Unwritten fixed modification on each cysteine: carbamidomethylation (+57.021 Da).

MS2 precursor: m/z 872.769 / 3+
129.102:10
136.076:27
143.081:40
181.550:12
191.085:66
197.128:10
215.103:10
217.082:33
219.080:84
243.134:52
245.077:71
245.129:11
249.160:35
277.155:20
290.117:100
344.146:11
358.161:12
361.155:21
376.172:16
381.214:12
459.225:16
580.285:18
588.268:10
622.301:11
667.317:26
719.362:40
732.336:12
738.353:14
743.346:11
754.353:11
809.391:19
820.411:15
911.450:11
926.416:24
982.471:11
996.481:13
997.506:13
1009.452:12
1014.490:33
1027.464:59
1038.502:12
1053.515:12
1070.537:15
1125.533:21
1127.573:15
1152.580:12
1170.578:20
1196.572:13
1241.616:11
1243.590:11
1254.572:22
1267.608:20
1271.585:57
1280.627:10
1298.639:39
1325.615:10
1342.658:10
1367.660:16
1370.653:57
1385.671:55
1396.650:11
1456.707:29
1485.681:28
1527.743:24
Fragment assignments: 129.102 = y1-H2O | 136.076 = imm. Y | 249.160 = a2 | 277.155 = b2 | 381.214 = y3 | 459.225 = b4-H2O | 1070.537 = y19(2+) | 1170.578 = y21(2+)
Proposed sequence: YLAEFATGNDRK[+56.0262]EAAENSLVAYK
Conf.: doubtful
Not ruled out: n/a
Precursor neutral mass: 2615.285 Da

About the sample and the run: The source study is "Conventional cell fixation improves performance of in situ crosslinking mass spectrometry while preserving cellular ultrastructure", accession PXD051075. Species in the dataset: Escherichia coli and Homo sapiens. The study tests whether pre-fixing cells with 4% formaldehyde, optionally followed by Triton X-100 permeabilization, preserves cell structure and improves in situ protein labeling and crosslinking for crosslinking mass spectrometry. These runs are monovalent NHS-ester labeling experiments in A549 lung carcinoma cells, comparing live cells with formaldehyde-fixed and fixed plus permeabilized cells, to measure the percent of the proteome labeled. The sample: strain: A549; material: cells; treatment: no fixation; dose: 1 mM labeling reagent; time: 30 min labeling; medium: Ham's F-12K with 10% FBS. The proteins underwent trypsin digestion. Precursors were fragmented using HCD; instrument: Orbitrap Eclipse.